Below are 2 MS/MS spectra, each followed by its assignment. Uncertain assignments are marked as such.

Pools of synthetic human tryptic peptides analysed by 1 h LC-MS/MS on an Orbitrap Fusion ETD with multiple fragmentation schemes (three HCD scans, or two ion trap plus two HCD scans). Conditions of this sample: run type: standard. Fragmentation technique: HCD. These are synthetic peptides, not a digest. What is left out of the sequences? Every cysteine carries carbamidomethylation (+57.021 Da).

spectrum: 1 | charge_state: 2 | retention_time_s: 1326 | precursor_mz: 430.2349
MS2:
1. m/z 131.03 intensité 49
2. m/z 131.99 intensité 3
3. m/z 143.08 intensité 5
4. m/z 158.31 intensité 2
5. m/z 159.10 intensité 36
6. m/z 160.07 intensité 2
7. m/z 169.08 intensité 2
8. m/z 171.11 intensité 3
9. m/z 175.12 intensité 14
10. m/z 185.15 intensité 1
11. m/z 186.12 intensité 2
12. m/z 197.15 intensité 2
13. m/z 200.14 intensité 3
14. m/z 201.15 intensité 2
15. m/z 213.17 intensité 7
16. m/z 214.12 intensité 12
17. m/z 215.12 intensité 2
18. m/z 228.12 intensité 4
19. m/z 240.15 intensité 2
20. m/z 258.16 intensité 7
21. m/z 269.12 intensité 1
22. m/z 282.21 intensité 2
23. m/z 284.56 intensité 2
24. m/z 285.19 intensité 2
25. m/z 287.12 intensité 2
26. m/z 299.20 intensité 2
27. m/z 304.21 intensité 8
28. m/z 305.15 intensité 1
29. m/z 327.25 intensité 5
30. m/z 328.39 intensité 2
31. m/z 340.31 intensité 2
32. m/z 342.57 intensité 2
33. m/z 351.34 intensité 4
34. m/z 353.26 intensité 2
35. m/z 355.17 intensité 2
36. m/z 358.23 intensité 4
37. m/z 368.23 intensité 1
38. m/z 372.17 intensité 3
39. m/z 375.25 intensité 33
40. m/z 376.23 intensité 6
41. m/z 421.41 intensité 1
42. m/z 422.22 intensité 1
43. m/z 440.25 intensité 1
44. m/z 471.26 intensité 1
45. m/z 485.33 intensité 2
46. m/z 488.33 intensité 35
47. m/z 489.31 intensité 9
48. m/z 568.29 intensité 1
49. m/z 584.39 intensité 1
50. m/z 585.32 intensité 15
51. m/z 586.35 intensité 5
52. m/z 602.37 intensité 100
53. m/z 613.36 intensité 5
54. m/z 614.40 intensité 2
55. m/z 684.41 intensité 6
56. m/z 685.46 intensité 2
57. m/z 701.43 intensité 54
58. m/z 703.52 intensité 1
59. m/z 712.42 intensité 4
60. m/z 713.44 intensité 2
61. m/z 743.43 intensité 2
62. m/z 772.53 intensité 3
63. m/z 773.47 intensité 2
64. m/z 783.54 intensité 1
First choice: SAVNLAER (prob. 0.60)
Explained peaks: 175.12 = y1, 471.26 = y4-NH3

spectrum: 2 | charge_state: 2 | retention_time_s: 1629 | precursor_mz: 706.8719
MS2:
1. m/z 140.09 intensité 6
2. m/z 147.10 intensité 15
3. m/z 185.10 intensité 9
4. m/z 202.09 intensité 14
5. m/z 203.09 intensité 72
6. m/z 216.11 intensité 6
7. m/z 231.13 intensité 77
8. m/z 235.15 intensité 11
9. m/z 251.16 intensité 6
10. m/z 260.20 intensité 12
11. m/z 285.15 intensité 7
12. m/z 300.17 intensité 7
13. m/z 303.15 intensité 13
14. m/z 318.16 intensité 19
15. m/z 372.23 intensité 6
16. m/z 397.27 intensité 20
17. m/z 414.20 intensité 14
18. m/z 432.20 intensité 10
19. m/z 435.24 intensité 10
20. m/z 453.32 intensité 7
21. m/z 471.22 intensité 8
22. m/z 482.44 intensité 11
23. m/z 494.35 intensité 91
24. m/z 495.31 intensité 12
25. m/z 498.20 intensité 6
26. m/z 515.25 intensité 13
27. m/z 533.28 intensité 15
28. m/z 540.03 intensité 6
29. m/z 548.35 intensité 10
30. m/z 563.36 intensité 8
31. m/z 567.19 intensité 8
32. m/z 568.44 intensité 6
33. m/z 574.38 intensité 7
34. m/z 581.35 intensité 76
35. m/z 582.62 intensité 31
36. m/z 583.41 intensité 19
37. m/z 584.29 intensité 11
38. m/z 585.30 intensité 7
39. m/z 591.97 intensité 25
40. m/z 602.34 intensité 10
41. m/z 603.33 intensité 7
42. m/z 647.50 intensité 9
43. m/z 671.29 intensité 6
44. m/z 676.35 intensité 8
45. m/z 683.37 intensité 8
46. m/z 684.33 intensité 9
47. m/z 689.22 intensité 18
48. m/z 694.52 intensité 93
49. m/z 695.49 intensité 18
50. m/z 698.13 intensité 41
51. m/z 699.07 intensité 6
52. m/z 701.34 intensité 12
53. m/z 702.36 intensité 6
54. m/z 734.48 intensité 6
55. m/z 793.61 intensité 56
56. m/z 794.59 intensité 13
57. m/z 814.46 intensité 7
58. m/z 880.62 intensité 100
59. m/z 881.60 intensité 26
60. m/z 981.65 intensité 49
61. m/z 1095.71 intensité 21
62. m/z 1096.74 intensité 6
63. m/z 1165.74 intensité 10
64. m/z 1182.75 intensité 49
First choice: TESNTSVLSPHIK (prob. 0.60)
Explained peaks: 260.20 = y2, 581.35 = y5